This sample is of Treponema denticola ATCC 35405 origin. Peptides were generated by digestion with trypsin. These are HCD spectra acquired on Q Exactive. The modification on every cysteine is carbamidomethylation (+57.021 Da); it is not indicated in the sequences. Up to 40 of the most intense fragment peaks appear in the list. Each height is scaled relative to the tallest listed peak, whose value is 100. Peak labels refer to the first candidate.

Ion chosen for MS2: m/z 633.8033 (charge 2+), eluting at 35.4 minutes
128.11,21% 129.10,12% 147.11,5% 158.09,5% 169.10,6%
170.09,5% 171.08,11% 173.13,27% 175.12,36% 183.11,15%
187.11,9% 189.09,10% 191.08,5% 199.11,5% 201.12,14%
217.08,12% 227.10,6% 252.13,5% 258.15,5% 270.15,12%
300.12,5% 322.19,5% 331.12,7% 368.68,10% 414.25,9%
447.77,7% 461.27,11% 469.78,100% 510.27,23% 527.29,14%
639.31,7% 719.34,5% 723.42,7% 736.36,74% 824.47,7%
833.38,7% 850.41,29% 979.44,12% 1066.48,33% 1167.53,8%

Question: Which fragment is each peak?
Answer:
- y1-NH3+, 158.09
- int. TS-H2O, 171.08
- a2+, 173.13
- y1+, 175.12
- b2-H2O+, 183.11
- int. TS, 189.09
- int. PE-CO, 199.11
- b2+, 201.12
- int. SE, 217.08
- int. PE, 227.10
- b3-H2O+, 270.15
- y2+, 322.19
- int. SEN, 331.12
- y6++, 368.68
- y4+, 510.27
- y5+, 639.31
- y6-NH3+, 719.34
- y6+, 736.36
- y7-NH3+, 833.38
- y7+, 850.41
- y8+, 979.44
- y9+, 1066.48
- y10+, 1167.53

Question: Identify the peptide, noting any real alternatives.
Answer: {"VTSENPESTFR": "99%"}

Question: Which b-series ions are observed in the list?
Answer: b2.

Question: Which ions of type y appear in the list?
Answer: y1, y2, y4, y5, y6, y7, y8, y9 and y10.

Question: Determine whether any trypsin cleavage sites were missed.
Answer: Missed cleavages: none.

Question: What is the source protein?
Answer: Chaperone protein ClpB (clpB, Q73K92), residues 149 to 159.